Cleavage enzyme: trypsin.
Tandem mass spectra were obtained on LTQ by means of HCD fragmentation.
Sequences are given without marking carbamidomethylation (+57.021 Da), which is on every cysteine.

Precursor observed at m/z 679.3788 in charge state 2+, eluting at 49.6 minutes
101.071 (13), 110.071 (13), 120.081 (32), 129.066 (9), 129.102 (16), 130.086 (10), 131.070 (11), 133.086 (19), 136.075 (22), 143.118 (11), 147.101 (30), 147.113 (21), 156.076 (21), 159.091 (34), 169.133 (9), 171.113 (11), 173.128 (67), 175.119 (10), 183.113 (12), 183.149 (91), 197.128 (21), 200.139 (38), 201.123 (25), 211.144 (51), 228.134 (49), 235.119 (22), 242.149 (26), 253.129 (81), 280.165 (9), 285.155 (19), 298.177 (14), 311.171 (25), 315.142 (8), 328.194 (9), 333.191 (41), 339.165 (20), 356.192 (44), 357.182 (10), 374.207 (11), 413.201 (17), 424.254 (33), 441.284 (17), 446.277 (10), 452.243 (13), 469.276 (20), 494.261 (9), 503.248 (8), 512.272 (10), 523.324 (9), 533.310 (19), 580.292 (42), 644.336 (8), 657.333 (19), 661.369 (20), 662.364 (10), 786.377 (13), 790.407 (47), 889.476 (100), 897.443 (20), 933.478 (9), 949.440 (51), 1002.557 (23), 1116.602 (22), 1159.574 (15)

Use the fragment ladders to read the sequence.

The precursor ion at m/z 679.3788 carries charge 2+, so its neutral mass is 1356.743 Da.

y ions, from the C-terminus, starting at water plus a proton (19.018):
y1 147.113: +128.095 = K
y2 333.191: +186.078 = W
y3 446.277: +113.086 = L/I
y4 533.310: +87.033 = S
y5 661.369: +128.059 = Q
y6 790.407: +129.038 = E
y7 889.476: +99.069 = V
y8 1002.557: +113.081 = L/I
y9 1116.602: +114.045 = N
Last y ion to whole peptide (MH+): 241.15 = a gap, perhaps L/I + Q

b series, read from the N-terminus, beginning at a proton (1.007):
b ion 129.066: +128.059 = a gap, perhaps Q, or A + G
b ion 242.149: +113.083 = L/I
b ion 356.192: +114.043 = N
b ion 469.276: +113.084 = L/I

So far the sequence reads [128.059]LNLVEQSLWK, with masses in place of the unread parts. L is written for L/I.

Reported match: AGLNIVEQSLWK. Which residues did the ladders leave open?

The gap of 128.059 is AG, calculated 128.059.
Its calculated mass is 1356.740 Da, and the precursor gives 1356.743.

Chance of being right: 99%
Identified fragments: y1 147.11, y2 333.19, y3 446.28, y4 533.31, y5 661.37, y6 790.41, y7 889.48, y8 1002.56, y9 1116.60, b2 129.07, b3 242.15, b4 356.19, b5 469.28, y1-H2O 129.10, y1-NH3 130.09, y5-NH3 644.34, b4-NH3 339.17, a2 101.07, a5 441.28, int(GLN) 285.16, immonium W 159.09